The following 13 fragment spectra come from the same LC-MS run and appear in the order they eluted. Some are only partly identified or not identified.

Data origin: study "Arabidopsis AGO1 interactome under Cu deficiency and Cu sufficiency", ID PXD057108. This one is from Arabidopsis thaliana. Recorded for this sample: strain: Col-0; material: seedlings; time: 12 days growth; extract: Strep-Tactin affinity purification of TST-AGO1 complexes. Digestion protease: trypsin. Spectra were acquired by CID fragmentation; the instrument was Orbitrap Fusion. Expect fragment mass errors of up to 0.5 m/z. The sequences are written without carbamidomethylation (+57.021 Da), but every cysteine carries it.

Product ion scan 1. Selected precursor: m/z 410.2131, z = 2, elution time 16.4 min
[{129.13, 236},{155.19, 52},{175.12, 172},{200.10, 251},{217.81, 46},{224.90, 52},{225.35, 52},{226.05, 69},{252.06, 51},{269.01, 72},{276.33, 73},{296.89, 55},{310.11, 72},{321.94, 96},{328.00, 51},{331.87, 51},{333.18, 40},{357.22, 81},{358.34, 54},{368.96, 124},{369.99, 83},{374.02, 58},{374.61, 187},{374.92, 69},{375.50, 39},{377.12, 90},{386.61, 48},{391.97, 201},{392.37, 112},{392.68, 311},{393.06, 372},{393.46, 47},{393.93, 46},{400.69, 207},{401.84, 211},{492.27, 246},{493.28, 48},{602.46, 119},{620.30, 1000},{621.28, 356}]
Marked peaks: 175.12 = y1, 377.12 = y3, 492.27 = y4, 620.30 = y5, 374.61 = y6++, 200.10 = b2, 310.11 = b3-H2O, 493.28 = y4 isotope, 621.28 = y5 isotope
Best candidate: AKQDMAR
Confidence: high, 90%

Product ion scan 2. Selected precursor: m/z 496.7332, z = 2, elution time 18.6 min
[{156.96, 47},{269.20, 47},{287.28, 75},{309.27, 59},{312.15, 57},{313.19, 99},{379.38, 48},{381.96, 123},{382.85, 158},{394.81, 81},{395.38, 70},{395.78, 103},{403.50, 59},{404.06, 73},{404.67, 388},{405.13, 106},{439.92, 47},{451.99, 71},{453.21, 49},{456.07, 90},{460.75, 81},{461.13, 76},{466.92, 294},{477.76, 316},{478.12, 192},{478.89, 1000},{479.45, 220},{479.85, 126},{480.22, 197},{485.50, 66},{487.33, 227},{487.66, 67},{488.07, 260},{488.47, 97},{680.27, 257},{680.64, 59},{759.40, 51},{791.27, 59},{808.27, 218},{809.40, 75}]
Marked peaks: 680.27 = y6, 808.27 = y7, 404.67 = y7++, 461.13 = y8++, 313.19 = b3, 759.40 = b7, 791.27 = y7-NH3, 395.78 = y7-H2O++, 487.66 = p-H2O++, 809.40 = y7 isotope
Best candidate: AIQSEDDSK
Confidence: moderate, 80%

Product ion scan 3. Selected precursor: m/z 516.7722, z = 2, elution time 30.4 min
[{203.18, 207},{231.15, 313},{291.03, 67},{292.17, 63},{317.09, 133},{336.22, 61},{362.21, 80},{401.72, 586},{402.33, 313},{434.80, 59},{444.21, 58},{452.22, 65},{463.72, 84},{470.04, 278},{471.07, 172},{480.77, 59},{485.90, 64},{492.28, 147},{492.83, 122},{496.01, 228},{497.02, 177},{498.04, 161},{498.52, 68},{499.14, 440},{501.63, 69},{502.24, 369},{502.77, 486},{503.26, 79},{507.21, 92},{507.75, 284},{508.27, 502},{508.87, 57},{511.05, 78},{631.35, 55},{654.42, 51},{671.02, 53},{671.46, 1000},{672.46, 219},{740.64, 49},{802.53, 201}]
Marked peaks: 402.33 = y3, 671.46 = y6, 336.22 = y6++, 802.53 = y7, 401.72 = y7++, 231.15 = b2, 362.21 = b3, 631.35 = b6, 654.42 = y6-NH3, 203.18 = a2, 507.75 = p-H2O++, 672.46 = y6 isotope
Best candidate: MVMPGDRVK
Confidence: low, 60%

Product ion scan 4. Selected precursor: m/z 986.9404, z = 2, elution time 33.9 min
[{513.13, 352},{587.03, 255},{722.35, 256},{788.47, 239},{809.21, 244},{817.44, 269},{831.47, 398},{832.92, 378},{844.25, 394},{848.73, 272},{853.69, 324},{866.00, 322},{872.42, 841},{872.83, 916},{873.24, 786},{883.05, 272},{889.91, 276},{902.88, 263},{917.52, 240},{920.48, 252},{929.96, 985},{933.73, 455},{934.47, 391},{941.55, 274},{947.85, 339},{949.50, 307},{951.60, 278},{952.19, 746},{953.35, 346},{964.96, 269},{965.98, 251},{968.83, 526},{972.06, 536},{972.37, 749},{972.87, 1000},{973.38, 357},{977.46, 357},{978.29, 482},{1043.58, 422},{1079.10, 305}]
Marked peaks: nothing assigned
Best candidate: no reliable match

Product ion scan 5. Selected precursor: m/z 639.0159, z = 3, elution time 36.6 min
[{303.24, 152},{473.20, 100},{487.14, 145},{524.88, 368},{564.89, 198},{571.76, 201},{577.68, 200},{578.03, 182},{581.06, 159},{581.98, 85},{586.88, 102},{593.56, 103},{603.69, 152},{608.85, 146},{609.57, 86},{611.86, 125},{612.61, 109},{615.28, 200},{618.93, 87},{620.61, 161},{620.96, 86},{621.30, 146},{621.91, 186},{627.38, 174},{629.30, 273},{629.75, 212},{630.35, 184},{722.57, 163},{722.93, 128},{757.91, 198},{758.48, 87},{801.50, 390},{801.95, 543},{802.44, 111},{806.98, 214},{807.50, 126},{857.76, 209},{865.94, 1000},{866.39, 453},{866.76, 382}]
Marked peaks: nothing assigned
Best candidate: unidentified

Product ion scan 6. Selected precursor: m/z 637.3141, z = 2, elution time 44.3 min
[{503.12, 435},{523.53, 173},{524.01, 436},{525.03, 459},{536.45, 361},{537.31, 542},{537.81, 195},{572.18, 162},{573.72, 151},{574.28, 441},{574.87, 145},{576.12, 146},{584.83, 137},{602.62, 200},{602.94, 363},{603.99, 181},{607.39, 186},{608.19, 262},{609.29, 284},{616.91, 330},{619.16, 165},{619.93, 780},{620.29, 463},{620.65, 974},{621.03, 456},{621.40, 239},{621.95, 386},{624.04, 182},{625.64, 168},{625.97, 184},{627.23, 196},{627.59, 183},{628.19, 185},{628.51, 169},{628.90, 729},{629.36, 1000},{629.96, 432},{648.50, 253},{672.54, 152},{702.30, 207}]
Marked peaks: nothing assigned
Best candidate: not identified

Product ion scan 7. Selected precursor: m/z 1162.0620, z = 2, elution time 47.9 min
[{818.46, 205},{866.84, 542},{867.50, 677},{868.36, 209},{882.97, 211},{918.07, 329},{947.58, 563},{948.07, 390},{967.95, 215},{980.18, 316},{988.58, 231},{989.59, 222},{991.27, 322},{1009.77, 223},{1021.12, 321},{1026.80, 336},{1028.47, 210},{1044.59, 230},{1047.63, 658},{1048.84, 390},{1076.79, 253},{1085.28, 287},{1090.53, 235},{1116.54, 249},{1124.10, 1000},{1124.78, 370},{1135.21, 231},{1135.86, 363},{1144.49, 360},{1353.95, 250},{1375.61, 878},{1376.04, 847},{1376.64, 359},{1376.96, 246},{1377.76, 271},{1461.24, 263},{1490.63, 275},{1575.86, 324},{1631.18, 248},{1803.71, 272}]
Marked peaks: nothing assigned
Best candidate: unassigned

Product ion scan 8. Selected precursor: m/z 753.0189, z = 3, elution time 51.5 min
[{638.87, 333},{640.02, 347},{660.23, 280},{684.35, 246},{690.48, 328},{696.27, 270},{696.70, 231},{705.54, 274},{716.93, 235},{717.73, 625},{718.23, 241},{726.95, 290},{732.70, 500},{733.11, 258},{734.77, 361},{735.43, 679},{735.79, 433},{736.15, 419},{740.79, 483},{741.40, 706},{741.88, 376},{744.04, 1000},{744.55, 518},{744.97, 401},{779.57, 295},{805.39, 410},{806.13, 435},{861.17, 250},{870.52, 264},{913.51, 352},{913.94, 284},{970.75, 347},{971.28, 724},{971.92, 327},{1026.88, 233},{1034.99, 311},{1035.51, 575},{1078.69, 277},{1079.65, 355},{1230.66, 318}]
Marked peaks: nothing assigned
Best candidate: unknown

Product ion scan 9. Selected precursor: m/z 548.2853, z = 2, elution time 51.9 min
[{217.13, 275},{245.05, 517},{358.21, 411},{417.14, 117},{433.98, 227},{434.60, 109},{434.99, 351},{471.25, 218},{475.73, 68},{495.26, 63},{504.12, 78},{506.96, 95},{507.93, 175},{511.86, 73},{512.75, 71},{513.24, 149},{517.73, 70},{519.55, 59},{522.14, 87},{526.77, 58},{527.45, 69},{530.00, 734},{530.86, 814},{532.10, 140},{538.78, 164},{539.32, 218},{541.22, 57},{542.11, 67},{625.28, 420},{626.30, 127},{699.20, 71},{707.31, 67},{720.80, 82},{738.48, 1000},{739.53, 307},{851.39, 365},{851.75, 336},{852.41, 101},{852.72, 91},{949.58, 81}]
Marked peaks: 625.28 = y5, 738.48 = y6, 851.39 = y7, 245.05 = b2, 358.21 = b3, 471.25 = b4, 949.58 = b8, 217.13 = a2, 539.32 = p-H2O++, 626.30 = y5 isotope, 739.53 = y6 isotope
Best candidate: DEIIDSYIK
Confidence: moderate, 70%

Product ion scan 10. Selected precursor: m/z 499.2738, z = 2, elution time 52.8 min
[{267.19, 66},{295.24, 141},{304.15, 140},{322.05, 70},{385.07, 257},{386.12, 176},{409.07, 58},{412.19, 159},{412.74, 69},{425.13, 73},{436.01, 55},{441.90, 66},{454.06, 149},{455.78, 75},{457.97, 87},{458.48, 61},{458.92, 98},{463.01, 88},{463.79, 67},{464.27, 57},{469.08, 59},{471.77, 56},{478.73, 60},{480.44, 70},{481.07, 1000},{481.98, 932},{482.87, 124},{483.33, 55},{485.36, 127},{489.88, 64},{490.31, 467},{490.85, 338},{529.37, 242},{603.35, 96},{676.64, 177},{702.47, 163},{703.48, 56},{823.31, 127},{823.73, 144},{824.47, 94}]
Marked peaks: nothing assigned
Best candidate: no reliable match

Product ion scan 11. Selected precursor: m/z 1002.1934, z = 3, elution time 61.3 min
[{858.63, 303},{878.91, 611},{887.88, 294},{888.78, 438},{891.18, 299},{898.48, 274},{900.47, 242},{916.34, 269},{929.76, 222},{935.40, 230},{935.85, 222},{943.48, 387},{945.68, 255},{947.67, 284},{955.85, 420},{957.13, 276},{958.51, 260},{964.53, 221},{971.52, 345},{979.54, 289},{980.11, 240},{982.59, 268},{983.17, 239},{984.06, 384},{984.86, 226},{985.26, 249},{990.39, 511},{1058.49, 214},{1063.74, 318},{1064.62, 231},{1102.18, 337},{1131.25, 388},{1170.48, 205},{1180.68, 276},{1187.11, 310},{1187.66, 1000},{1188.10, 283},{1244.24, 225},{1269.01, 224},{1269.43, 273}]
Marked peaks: nothing assigned
Best candidate: none found

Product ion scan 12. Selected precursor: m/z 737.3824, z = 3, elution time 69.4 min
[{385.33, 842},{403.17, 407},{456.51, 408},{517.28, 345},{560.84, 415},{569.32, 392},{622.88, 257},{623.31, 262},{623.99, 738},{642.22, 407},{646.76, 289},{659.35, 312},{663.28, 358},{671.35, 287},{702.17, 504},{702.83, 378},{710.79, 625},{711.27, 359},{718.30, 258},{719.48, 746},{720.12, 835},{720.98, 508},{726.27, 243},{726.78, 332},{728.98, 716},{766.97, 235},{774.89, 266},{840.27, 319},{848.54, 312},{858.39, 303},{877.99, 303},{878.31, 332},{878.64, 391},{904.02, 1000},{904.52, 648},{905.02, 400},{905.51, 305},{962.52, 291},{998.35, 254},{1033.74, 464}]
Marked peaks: nothing assigned
Best candidate: no peptide assigned

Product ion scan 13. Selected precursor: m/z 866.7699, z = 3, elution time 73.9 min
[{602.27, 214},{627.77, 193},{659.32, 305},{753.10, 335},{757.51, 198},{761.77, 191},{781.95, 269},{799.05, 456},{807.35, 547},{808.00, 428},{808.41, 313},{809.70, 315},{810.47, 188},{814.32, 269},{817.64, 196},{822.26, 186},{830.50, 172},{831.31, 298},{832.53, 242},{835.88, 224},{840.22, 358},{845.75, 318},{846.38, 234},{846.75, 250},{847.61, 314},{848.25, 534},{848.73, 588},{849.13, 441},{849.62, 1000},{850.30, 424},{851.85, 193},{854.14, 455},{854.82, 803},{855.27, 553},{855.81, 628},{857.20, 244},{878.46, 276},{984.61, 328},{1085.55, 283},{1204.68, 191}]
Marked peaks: nothing assigned
Best candidate: no reliable match